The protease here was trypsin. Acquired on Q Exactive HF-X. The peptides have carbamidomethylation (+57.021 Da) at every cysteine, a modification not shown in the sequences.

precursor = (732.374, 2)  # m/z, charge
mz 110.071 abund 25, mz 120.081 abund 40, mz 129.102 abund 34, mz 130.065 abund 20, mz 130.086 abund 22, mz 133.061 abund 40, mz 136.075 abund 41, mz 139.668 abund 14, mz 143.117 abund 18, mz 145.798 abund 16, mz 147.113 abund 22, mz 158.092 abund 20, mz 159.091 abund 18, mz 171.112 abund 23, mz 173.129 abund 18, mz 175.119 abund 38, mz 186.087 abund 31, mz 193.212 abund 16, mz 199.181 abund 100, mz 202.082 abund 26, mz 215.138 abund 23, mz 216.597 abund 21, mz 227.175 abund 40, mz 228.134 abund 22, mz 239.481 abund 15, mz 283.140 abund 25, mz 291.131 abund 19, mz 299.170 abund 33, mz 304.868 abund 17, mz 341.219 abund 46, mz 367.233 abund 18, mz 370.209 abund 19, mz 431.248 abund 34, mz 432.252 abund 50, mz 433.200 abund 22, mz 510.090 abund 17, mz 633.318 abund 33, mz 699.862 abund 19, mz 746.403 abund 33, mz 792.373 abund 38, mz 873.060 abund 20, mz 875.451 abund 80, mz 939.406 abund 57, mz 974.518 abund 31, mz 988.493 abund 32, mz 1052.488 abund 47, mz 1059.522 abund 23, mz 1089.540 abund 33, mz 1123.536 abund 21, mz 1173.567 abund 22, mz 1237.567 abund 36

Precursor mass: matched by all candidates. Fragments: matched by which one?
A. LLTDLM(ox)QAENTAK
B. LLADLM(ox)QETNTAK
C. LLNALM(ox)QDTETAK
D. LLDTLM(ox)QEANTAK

C, namely LLNALM(ox)QDTETAK.

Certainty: 99%
Annotated peaks: 129.102 [y1-H2O]; 130.086 [y1-NH3]; 147.113 [y1]; 199.181 [a2]; 227.175 [b2]; 299.170 [internal-LNA]; 341.219 [b3]; 792.373 [y7]; 939.406 [y8]; 988.493 [y9-CH4SO]; 1052.488 [y9]; 1123.536 [y10]; 1173.567 [y11-CH4SO]; 1237.567 [y11]